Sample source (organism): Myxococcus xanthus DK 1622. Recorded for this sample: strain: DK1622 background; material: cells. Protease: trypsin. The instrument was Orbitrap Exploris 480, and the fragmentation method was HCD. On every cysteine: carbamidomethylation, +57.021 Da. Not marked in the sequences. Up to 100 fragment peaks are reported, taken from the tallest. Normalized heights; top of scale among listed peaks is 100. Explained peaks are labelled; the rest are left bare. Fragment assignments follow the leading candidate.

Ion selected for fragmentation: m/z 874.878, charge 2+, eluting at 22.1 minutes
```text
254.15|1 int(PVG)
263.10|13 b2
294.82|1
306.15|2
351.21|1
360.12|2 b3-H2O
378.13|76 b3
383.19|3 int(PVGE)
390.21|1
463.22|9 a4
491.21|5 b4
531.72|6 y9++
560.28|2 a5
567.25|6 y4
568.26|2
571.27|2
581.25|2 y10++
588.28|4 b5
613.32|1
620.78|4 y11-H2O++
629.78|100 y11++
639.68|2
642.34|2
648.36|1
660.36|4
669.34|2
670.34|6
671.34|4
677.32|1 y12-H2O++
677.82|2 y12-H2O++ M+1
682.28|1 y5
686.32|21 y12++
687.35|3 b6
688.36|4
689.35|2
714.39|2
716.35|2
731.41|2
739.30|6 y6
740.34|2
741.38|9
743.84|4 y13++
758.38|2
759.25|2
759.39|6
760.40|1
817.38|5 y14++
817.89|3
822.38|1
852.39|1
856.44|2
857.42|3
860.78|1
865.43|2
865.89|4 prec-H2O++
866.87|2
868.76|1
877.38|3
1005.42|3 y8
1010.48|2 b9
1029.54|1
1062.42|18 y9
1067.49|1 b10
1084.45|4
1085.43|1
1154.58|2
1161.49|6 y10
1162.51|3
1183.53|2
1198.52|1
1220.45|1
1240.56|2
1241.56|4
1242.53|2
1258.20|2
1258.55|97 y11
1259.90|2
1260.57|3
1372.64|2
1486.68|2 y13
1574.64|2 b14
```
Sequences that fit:
1) DFDIPVGEHGDNYDR - confident
Calculated monoisotopic mass: 1747.7438 Da
Explained intensity: 78%
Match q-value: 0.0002
Source protein: NADH-quinone oxidoreductase subunit D (nuoD, Q1D8S7)
Position in protein: 267-281
Species: Myxococcus xanthus
Peptide ends: one end was not made by the enzyme